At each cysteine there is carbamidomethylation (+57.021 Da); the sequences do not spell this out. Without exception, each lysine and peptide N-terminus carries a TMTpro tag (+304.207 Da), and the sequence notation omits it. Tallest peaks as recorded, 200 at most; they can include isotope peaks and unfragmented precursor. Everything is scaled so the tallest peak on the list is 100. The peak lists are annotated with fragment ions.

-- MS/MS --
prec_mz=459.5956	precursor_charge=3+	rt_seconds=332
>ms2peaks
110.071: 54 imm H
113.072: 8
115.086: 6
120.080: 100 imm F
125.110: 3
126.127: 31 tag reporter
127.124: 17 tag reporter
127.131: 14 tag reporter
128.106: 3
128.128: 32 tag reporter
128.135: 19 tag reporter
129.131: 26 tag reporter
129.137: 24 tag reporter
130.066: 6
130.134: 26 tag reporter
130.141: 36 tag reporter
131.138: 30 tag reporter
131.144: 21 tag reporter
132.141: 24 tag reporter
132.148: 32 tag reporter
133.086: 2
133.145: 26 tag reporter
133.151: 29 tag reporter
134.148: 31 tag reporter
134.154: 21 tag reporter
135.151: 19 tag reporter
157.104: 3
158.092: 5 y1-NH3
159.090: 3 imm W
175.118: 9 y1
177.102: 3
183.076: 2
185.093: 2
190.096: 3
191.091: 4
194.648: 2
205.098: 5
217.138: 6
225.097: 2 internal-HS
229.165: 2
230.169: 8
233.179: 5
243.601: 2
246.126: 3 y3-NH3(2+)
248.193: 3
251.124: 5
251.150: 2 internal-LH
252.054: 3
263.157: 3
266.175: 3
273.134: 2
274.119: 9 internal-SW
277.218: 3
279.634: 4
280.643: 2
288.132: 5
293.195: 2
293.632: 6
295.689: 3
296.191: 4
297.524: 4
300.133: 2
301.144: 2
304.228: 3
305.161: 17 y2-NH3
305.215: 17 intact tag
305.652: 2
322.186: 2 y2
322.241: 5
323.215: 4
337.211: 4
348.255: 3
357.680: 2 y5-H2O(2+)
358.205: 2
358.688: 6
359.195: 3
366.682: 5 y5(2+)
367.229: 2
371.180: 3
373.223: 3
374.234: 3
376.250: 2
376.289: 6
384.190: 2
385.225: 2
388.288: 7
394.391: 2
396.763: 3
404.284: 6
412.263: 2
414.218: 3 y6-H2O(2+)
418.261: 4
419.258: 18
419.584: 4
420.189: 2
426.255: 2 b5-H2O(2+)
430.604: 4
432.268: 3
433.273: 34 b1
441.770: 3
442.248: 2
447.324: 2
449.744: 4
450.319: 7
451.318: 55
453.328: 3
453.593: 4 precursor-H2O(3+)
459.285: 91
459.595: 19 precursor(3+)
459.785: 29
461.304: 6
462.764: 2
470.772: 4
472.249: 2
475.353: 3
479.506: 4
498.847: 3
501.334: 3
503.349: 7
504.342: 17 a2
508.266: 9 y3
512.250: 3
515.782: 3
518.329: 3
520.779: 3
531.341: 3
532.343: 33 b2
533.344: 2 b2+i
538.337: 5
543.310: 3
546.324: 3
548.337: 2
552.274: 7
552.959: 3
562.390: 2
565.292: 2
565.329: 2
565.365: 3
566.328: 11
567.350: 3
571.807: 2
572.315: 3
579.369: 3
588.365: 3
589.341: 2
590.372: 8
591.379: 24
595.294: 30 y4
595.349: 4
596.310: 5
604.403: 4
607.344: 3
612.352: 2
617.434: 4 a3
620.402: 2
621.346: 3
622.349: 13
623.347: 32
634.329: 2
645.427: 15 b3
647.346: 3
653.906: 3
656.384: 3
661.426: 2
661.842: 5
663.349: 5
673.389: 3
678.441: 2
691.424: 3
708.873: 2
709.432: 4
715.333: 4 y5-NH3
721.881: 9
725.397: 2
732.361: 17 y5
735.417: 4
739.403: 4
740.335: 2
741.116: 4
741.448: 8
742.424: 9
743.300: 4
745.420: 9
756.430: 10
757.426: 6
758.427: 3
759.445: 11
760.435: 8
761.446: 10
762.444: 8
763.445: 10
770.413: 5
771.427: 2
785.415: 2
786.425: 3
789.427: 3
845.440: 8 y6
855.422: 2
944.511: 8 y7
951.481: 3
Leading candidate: QVLHSWFR
Chance of being right: 0.99
Mods: only the fixed ones
Molecular formula: C59[13C]7H98N16[15N]2O14
Share of listed intensity explained: 52%
Bonds covered: 7 of 7
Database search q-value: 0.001
From protein: Growth/differentiation factor 11 (GDF11, O95390)
Protein positions: 242-249
Organism: Homo sapiens
Measured neutral mass: 1375.765 Da

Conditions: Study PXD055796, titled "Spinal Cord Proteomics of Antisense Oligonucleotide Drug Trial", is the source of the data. The analysed material came from Homo sapiens. The sample: run type: fraction series; material: spinal cord tissue; extract: high-pH reversed-phase peptide fraction; fraction: 24. The digest was prepared with trypsin. The mass spectrometer used was Orbitrap Astral, with HCD as the fragmentation method.